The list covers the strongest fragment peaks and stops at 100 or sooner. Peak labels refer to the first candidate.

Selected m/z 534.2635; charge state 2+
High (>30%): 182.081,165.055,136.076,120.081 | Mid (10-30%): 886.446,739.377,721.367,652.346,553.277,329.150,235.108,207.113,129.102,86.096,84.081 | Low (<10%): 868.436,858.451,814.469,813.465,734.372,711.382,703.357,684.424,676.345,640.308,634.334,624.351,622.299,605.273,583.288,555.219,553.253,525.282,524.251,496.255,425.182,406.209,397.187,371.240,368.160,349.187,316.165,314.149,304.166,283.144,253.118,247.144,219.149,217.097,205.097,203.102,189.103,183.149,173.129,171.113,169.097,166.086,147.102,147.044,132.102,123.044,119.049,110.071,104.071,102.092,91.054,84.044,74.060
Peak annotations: y1 (182.081), y2 (329.150), b3 (349.187), b4 (406.209), b5 (553.277), b6 (652.346), b7 (739.377), b8 (886.446), b2-NH3 (169.097), b6-H2O (634.334), b7-H2O (721.367), b8-H2O (868.436), a5 (525.282), a6 (624.351), a7 (711.382), a8 (858.451), int. GF (205.097), int. SF-CO (207.113), int. SF-H2O (217.097), int. FV-CO (219.149), int. SF (235.108), int. FV (247.144), int. GFV (304.166), int. YGF (368.160), int. GYGF (425.182), immonium K-NH3 (84.081), immonium F (120.081), immonium Y (136.076)
Interpretation: KGYGFVSFY
Posterior probability: 99%
PTMs: none | Formula: C54H70N10O13 | Matched intensity: 74% | Cleavages seen: 6 of 8 | Organism: Homo sapiens | Order taken from the database: K1-Y3

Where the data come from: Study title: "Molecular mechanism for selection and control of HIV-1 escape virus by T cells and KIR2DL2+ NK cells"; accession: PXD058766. Organisms in this study: Homo sapiens and Human immunodeficiency virus 1. The study examines how HLA-C*12:02-restricted CD8+ T cells select an HIV-1 Pol escape mutant (PolV472A) and how KIR2DL2+ NK cells recognise cells infected with it. HLA class I immunopeptidomes were profiled from CD4.221-C*12:02 cells infected with wild-type NL4-3 or the PolV472A mutant virus, each sample split into odd and even HPLC fraction pools. Sample details: strain: CD4.221-C*12:02; material: B lymphoblastoid cells; treatment: HIV-1 NL4-3 PolV472A infection; genotype: virus Pol V472A mutant; time: 3 days post infection; extract: HLA class I peptides (W6/32 immunoprecipitation); fraction: even fraction pool. Prep note: protease digestion skipped. These spectra were measured on Q Exactive HF.